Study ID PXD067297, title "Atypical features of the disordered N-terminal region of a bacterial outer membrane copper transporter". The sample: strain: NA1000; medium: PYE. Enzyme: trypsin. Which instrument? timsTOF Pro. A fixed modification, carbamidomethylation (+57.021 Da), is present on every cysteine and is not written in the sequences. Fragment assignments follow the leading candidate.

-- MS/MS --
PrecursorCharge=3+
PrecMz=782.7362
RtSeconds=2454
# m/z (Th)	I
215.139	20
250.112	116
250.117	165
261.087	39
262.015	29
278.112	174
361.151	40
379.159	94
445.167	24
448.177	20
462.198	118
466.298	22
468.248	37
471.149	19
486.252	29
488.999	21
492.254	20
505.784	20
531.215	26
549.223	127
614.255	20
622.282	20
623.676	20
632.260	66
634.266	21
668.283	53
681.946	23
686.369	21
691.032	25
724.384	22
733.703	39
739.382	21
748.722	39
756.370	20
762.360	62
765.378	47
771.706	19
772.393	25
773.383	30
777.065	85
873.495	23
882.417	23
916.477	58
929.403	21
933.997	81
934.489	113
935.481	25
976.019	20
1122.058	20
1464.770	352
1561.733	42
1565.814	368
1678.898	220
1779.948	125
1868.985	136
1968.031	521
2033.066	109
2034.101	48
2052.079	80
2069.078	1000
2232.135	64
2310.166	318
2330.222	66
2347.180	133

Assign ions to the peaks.
- 873.50: y8
- 505.78: y9++ +H
- 1464.77: y13
- 1565.81: y14 +T
- 1678.90: y15 +L
- 1779.95: y16 +T
- 934.00: y17++ +S
- 1968.03: y18 +T
- 2069.08: y19 +T
- 2232.14: y20 +Y
- 278.11: b2 +NY
- 379.16: b3 +T
- 668.28: b6 +TST
- 882.42: b8 +LT
- 724.38: y13-NH3++
- 261.09: b2-NH3
- 361.15: b3-H2O
- 462.20: b4-H2O
- 549.22: b5-H2O
- 250.12: a2
- 777.07: precursor-NH3+++
- 215.14: TL internal

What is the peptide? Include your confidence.
NYTTSTLTPDEIHQLGLDTVK (confident, 99%)

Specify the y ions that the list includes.
y8, y9, y13, y14, y15, y16, y17, y18, y19 and y20.

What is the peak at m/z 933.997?
Peak at m/z 933.997, assigned y17++: the last 17 residues (STLTPDEIHQLGLDTVK), charge 2+.